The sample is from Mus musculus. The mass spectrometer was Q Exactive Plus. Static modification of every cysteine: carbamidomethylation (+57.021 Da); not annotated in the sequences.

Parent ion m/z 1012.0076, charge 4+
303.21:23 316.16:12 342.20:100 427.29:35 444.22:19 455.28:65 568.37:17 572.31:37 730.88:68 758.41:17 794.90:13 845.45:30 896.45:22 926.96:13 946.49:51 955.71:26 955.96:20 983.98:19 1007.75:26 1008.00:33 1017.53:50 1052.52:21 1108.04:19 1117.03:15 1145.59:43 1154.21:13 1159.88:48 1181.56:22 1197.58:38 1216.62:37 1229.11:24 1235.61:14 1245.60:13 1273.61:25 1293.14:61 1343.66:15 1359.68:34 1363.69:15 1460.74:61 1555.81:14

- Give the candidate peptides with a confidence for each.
  ILDILGETCKSEPVKEEGSELEQPFAQATSSVGPDRK
Confidence: 0.99

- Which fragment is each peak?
  y2 303.21
y5 572.31
y7 758.41
y8 845.45
y9 946.49
y10 1017.53
y11 1145.59
y12 1216.62
y13 1363.69
y14 1460.74
y14++ 730.88
y15++ 794.90
y20++ 1052.52
y21++ 1117.03
y22++ 1181.56
y23++ 1245.60
y25++ 1343.66
y32+++ 1159.88
y33+++ 1197.58
y35+++ 1273.61
b3 342.20
b4 455.28
b5 568.37
b12 1359.68
b14 1555.81
b20++ 1108.04
b22++ 1229.11
b23++ 1293.14
a4 427.29
precursor-NH3++++ 1007.75
int PFA 316.16
int QPFA 444.22
precursor-NH3++++ 13C 1008.00